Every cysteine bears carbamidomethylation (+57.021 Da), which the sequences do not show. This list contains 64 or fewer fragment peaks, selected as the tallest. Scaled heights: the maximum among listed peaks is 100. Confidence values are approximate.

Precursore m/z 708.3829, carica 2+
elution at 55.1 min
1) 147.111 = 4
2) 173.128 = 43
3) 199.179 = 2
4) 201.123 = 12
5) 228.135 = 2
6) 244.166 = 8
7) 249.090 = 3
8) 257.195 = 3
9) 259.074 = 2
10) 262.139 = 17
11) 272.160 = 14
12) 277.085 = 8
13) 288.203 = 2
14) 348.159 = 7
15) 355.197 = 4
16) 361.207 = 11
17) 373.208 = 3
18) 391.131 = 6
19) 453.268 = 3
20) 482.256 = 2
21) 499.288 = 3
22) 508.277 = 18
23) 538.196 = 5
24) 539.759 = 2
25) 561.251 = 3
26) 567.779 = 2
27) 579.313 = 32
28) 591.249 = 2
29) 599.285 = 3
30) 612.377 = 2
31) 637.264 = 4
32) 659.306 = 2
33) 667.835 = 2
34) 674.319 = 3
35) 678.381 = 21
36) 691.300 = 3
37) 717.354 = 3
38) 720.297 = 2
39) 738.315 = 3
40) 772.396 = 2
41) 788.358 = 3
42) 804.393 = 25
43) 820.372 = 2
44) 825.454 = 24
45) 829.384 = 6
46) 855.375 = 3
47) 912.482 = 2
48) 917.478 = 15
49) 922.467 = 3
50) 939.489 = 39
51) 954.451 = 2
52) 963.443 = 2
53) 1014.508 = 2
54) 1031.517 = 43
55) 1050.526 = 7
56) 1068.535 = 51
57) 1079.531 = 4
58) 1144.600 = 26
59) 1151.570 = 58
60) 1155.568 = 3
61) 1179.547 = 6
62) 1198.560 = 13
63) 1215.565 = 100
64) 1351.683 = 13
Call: SAIINISCALEPK
Assignment confidence: high
Alternatives: n/a
Mods: only the fixed ones | Elemental formula: C61H106N16O20S | Calculated monoisotopic mass: 1414.7490 Da | Precursor error: +1.6 ppm | Intensity explained: 21% | Bonds covered: 8 of 12 | Precursor neutral mass: 1414.751 Da | Stretches of unproven order: S1-I3, C8-L10
Fragment annotation: 147.111 y1 +K | 244.166 y2 +P | 373.208 y3 +E | 717.354 y6 +CAL | 804.393 y7 +S | 917.478 y8 +I | 1031.517 y9 +N | 1144.600 y10 +I | 272.160 b3 +SAI | 499.288 b5 +IN | 612.377 b6 +I | 355.197 y3-H2O | 482.256 b5-NH3 | 1155.568 b11-NH3
Likely co-fragmented peptide: TVM(ox)ENFVAFVDK [z=2] - 201.123 b2 | 262.139 y2 | 348.159 b3 | 361.207 y3 | 508.277 y4 | 579.313 y5 | 678.381 y6 | 738.315 b6 | 825.454 y7 | 939.489 y8 | 1068.535 y9 | 1215.565 y10

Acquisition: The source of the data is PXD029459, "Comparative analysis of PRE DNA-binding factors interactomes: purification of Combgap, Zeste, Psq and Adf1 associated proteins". Sample from Drosophila melanogaster. The proteins had been digested by trypsin. Measured on Orbitrap Fusion Lumos.